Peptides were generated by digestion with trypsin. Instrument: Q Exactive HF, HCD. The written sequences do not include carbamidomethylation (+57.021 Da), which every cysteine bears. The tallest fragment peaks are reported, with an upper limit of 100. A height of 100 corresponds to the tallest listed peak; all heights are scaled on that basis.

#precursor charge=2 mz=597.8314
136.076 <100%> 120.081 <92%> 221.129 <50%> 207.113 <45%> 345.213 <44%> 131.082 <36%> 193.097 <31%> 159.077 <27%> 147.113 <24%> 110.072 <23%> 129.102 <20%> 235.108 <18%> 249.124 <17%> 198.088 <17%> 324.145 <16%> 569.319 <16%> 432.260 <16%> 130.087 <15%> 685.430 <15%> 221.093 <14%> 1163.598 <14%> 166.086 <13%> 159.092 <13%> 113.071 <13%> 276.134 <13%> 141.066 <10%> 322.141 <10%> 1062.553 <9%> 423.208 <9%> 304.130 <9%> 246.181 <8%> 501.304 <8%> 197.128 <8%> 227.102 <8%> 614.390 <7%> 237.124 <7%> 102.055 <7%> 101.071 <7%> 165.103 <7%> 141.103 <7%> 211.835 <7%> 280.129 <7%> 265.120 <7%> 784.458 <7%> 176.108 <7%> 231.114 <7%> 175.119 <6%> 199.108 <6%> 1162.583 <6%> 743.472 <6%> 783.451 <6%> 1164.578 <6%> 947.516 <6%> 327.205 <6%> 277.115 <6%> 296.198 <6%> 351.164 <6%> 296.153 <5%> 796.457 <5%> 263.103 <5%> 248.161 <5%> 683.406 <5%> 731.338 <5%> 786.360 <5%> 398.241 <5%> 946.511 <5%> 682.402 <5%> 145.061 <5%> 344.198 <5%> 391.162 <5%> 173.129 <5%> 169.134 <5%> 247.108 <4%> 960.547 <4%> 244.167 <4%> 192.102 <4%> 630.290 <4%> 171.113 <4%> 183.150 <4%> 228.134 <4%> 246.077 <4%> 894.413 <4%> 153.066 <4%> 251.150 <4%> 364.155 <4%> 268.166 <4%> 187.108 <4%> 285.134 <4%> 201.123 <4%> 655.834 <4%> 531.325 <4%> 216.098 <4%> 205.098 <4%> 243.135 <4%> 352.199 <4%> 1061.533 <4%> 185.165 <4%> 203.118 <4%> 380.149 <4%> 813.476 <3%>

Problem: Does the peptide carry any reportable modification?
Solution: Negative.

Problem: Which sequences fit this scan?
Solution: SFFQALGVPTK
Estimated probability: 99%

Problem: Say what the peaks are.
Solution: {"Imm-Q": 101.07, "Imm-F": 120.08, "y1-H2O+": 129.10, "y1-NH3+": 130.09, "y1+": 147.11, "a2+": 207.11, "b2+": 235.11, "y2+": 248.16, "y5++": 251.15, "y3-H2O+": 327.21, "y3+": 345.21, "y8-H2O++": 398.24, "y5+": 501.30, "y6+": 614.39, "y7+": 685.43, "y8-NH3+": 796.46, "y8+": 813.48, "b9+": 947.52, "y9+": 960.55}

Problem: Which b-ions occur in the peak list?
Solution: b2 and b9.

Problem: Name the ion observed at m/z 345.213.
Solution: For m/z 345.213, the assignment is y3+: the last 3 residues (PTK), charge 1+.

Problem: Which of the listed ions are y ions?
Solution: y1, y2, y3, y5, y6, y7, y8 and y9.

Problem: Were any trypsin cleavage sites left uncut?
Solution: No, none.